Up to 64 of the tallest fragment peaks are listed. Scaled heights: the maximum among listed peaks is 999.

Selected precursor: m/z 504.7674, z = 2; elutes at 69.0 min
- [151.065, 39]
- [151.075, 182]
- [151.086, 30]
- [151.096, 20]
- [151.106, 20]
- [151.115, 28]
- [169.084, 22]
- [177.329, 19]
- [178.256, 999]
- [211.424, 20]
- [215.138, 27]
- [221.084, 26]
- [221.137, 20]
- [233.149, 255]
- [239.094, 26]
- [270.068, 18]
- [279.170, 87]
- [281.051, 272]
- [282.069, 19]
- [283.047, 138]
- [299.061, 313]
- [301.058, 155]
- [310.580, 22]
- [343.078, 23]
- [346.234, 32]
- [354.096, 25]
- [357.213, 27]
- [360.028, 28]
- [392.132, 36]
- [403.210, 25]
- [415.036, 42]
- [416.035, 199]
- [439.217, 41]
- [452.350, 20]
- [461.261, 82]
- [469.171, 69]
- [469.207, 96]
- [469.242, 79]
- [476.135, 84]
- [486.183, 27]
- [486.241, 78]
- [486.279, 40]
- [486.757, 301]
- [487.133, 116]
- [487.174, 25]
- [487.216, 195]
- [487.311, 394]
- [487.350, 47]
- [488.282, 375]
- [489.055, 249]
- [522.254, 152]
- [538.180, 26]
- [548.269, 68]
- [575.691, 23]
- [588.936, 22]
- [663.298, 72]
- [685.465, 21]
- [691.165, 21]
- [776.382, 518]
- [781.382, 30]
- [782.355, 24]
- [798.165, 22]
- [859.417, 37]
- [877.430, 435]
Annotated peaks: 233.149 is y2 +TL, 346.234 is y3 +L, 461.261 is y4 +D, 548.269 is b5, 663.298 is b6 +D, 776.382 is b7 +L, 877.430 is b8 +T, 215.138 is y2-H2O, 859.417 is b8-H2O
Candidate peptides:
  M[+15.9949]TSLVDLTL, 98%
Formula: C43H77N9O16S
Calculated monoisotopic mass: 1007.5209 Da
Mass error: -0.6 ppm
Backbone bonds with an ion: 4 of 8
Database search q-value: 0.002
Protein match: Leucine-rich repeat and fibronectin type-III domain-containing protein 5 (LRFN5, Q96NI6)
Taxon: Homo sapiens
Stretches of unproven order: M1-V5

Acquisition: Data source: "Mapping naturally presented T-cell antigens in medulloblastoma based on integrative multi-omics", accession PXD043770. The sample comes from Homo sapiens. Experimental condition: material: brain tumor tissue; clinical group: medulloblastoma; extract: HLA class I immunoprecipitation (W6/32). Digestion enzyme: none used. For these measurements the instrument was Orbitrap Fusion Lumos and fragmentation was done by CID.